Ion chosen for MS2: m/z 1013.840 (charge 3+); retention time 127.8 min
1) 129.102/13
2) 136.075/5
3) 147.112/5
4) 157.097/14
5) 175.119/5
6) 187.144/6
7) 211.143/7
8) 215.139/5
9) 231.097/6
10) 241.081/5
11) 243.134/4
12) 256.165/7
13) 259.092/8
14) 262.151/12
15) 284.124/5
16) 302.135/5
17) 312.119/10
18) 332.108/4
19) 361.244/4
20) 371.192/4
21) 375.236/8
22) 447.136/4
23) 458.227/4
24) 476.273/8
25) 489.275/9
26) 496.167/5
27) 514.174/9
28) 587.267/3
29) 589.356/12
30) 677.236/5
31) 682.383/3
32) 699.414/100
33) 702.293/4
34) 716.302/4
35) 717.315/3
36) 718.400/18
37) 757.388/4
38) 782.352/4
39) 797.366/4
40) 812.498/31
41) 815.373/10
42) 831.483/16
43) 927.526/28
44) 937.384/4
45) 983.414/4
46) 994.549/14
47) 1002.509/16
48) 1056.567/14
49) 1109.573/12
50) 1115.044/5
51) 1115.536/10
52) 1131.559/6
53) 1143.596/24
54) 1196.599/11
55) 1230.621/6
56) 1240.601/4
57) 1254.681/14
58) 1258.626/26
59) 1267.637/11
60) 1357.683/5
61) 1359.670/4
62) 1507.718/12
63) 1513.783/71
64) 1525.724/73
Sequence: [Acetyl]-DELIPEYLNFIHGVVDSEDLPLNISR
Match confidence: high, 90%
Intensity explained: 54%; Cleavages seen: 12 of 25; Protein's organism: Homo sapiens; Order taken from the database: D1-H12, G13-V14, P21-L22
Peak annotations: y1 (175.119), y2 (262.151), y3 (375.236), y4 (489.275), y6 (699.414), y7 (812.498), y8 (927.526), y9 (1056.567), y10 (1143.596), y11 (1258.626), y12 (1357.683), y14 (1513.783), y14++ (757.388), y6-NH3 (682.383), a2 (259.092), internal GV-CO (129.102), internal GV (157.097), internal IP (211.143), internal EL-CO (215.139), internal EL (243.134), internal GVV (256.165), internal VDS-H2O (284.124), internal VDS (302.135), internal DSE (332.108), internal GVVD (371.192), internal DSED (447.136), imm. Y (136.075)

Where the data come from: The analysed material came from Homo sapiens. Recorded for this sample: run type: fraction series; strain: HEK293; material: cells; dose: 250 µg peptide; fraction: 01. Dissociation method: HCD.